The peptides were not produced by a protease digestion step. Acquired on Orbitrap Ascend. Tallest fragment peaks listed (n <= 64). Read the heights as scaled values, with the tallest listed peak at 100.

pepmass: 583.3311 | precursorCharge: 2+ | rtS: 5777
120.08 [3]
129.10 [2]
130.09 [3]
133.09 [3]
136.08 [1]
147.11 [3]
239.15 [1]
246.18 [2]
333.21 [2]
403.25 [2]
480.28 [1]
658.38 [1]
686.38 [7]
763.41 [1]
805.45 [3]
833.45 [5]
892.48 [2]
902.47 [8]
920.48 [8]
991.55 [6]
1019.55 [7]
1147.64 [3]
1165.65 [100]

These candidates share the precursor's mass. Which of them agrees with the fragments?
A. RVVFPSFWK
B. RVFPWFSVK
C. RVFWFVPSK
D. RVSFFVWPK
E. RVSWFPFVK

Candidate B: RVFPWFSVK.

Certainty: very high
Fragment matches: [(120.08, "immonium F"), (129.10, "y1-H2O"), (130.09, "y1-NH3"), (147.11, "y1"), (239.15, "b2-NH3"), (246.18, "y2"), (333.21, "y3"), (403.25, "b3"), (480.28, "y4"), (658.38, "a5"), (686.38, "b5"), (763.41, "y6"), (805.45, "a6"), (833.45, "b6"), (892.48, "a7"), (902.47, "b7-H2O"), (920.48, "b7"), (991.55, "a8"), (1019.55, "b8"), (1165.65, "precursor")]